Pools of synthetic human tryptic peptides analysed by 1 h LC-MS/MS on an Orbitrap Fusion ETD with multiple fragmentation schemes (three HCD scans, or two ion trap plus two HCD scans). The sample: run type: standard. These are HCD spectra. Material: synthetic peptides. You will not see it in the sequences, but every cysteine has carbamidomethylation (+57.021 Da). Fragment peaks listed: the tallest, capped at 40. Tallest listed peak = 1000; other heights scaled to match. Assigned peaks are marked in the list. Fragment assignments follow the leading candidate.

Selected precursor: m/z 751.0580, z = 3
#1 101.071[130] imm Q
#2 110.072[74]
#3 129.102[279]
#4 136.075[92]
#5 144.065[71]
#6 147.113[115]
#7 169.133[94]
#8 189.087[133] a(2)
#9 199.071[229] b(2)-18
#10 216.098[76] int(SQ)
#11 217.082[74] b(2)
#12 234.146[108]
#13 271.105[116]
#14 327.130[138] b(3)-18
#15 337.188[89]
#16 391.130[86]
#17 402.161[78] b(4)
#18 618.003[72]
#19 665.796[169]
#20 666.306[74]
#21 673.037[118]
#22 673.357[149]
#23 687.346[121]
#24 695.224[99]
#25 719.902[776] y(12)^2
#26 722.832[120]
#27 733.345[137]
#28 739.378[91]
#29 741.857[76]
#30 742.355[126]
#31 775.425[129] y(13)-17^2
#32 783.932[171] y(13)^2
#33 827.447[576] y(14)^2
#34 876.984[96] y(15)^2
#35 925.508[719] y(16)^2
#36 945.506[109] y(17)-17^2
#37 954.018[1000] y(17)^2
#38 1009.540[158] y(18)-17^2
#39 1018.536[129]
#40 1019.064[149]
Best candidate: DTQGPVSQPFQQPEKPGRVR, strong, 90%
Formula: C97H155N31O31
Monoisotopic mass: 2250.1505 Da
Precursor error: +0.7 ppm
Explained intensity: 62%
Bonds covered: 7 of 19
Neutral mass: 2250.152 Da